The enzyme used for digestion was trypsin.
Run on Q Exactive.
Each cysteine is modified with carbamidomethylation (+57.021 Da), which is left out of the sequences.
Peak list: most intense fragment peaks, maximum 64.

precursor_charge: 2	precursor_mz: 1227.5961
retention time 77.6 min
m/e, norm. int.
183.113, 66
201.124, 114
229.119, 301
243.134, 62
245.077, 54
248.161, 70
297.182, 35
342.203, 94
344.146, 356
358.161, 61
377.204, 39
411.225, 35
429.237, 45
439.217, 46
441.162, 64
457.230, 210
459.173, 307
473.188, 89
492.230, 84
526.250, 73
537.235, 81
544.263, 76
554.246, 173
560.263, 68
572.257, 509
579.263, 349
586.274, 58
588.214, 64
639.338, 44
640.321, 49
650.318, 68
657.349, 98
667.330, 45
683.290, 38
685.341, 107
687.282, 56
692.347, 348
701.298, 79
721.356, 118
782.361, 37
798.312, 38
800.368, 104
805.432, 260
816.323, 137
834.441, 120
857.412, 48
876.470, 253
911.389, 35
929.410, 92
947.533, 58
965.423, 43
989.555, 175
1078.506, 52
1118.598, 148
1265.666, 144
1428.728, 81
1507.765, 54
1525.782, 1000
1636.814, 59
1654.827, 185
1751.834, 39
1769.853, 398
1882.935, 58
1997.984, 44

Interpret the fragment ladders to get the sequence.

Precursor at m/z 1227.5961 and 2+, hence neutral mass 2453.178 Da.

y ladder as read from the C-terminus, with water plus a proton (19.018) as the base:
y2 248.161: +229.143 = possibly K + T
y3 377.204: +129.043 = E
y4 492.230: +115.026 = D
y5 579.263: +87.033 = S
y6 692.347: +113.084 = L/I
y7 805.432: +113.085 = L/I
y8 876.470: +71.038 = A
y9 989.555: +113.085 = L/I
y10 1118.598: +129.043 = E
y11 1265.666: +147.068 = F
y12 1428.728: +163.062 = Y
y13 1525.782: +97.054 = P
y14 1654.827: +129.045 = E
y15 1769.853: +115.026 = D
y16 1882.935: +113.082 = L/I
Between the last y ion and the whole peptide (MH+): 571.25 = a gap that this step does not resolve

Reading the b ions from the N-terminus, with a proton (1.007) as the start:
b2 229.119: +228.112 = possibly D + L/I, or E + V, or M + P
b3 342.203: +113.084 = L/I
b4 457.230: +115.027 = D
b5 572.257: +115.027 = D
b6 685.341: +113.084 = L/I
b7 800.368: +115.027 = D
b8 929.410: +129.042 = E

These steps get as far as <gap 228.112>LDDLDEPYFELALLSDE<gap 229.143>, leaving the gaps open. I and L are not distinguished.

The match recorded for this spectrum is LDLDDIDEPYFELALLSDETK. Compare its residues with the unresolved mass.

228.112 Da is LD, whose residues add up to 228.111.
229.143 Da is TK, whose residues add up to 229.143.
Its calculated mass is 2453.174 Da, and the precursor gives 2453.178.

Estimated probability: 99%
Ion assignments:
m/z 201.12: a2
m/z 229.12: b2
m/z 243.13: internal EL
m/z 245.08: internal DE
m/z 248.16: y2
m/z 342.20: b3
m/z 344.15: internal DLD
m/z 358.16: internal IDE
m/z 377.20: y3
m/z 429.24: a4
m/z 439.22: b4-H2O
m/z 457.23: b4
m/z 459.17: internal DLDD
m/z 473.19: internal DIDE
m/z 492.23: y4
m/z 537.24: internal EPYF
m/z 544.26: a5
m/z 554.25: b5-H2O
m/z 572.26: b5
m/z 579.26: y5
m/z 650.32: internal PYFEL
m/z 657.35: a6
m/z 667.33: b6-H2O
m/z 685.34: b6
m/z 692.35: y6
m/z 721.36: internal PYFELA
m/z 782.36: b7-H2O
m/z 800.37: b7
m/z 805.43: y7
m/z 876.47: y8
m/z 929.41: b8
m/z 989.56: y9
m/z 1118.60: y10
m/z 1265.67: y11
m/z 1428.73: y12
m/z 1507.77: y13-H2O
m/z 1525.78: y13
m/z 1636.81: y14-H2O
m/z 1654.83: y14
m/z 1751.83: y15-H2O
m/z 1769.85: y15
m/z 1882.94: y16